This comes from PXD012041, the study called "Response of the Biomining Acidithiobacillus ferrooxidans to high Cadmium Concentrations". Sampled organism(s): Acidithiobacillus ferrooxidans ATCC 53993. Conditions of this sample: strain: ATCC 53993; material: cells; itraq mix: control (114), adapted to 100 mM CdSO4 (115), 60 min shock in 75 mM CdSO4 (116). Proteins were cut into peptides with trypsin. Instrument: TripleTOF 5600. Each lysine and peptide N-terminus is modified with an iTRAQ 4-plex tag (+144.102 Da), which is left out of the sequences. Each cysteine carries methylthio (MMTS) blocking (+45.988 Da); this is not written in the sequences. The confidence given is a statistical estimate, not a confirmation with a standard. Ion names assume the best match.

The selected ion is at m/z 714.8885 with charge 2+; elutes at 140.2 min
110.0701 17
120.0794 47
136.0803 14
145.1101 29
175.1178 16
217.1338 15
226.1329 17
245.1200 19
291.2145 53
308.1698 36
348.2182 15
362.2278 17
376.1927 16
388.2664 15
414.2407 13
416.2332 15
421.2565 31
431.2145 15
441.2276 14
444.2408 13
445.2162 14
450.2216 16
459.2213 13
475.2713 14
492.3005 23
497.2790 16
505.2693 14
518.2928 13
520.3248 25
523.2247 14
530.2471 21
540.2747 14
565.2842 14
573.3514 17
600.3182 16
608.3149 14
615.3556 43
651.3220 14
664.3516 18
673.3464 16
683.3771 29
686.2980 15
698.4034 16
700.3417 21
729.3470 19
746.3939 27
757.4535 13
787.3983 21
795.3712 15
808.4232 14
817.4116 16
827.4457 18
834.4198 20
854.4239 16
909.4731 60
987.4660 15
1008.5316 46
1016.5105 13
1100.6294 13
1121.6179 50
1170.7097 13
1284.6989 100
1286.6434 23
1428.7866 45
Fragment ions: 175.1178 -> y1; 615.3556 -> y5; 746.3939 -> y6; 909.4731 -> y7; 1008.5316 -> y8; 1121.6179 -> y9; 308.1698 -> b1; 421.2565 -> b2; 520.3248 -> b3; 683.3771 -> b4; 120.0794 -> immonium F; 145.1101 -> intact tag
Match: YLVYMPFVPR (99%)
Modifications: only the fixed ones
Theoretical neutral mass: 1427.7757 Da
Backbone bonds with an ion: 6 of 9
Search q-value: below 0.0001